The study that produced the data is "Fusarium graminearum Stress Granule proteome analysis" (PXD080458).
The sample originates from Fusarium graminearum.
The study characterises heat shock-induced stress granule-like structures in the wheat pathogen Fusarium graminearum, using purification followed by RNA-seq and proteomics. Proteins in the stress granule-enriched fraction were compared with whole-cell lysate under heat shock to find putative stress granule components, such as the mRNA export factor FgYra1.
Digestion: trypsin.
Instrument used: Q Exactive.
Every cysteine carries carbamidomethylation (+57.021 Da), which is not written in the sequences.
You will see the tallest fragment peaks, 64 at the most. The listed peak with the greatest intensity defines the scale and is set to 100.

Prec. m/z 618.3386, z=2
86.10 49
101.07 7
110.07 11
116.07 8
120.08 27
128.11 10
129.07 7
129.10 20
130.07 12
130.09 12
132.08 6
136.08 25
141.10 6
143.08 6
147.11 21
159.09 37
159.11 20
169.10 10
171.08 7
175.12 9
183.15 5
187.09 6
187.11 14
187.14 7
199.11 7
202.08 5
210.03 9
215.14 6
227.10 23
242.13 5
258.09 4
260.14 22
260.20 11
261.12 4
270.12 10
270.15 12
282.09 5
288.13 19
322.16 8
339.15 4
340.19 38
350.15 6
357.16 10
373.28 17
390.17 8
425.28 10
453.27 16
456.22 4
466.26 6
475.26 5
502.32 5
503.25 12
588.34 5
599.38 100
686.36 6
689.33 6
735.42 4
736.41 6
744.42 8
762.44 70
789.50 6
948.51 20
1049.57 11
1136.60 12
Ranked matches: {"VSTWYPELIK": "confident, 99%"}
Mods: none; Molecular formula: C60H90N12O16; Matched intensity: 74%; Bonds covered: 9 of 9; Measured neutral mass: 1234.663 Da; Stretches of unproven order: none
Annotated peaks:
86.10 → imm L/I
129.10 → y1-H2O
130.09 → y1-NH3
136.08 → imm Y
147.11 → y1
159.09 → imm W
159.11 → a2
169.10 → b2-H2O
187.11 → b2
199.11 → internal PE-CO
227.10 → internal PE
260.14 → internal TW-CO
260.20 → y2
261.12 → internal YP
270.12 → internal TW-H2O
270.15 → b3-H2O
288.13 → internal TW
322.16 → internal WY-CO
340.19 → internal PEL
350.15 → internal WY
373.28 → y3
390.17 → internal YPE
453.27 → internal PELI
456.22 → b4-H2O
466.26 → y7-NH3++
502.32 → y4
503.25 → internal YPEL
599.38 → y5
744.42 → y6-H2O
762.44 → y6
948.51 → y7
1049.57 → y8
1136.60 → y9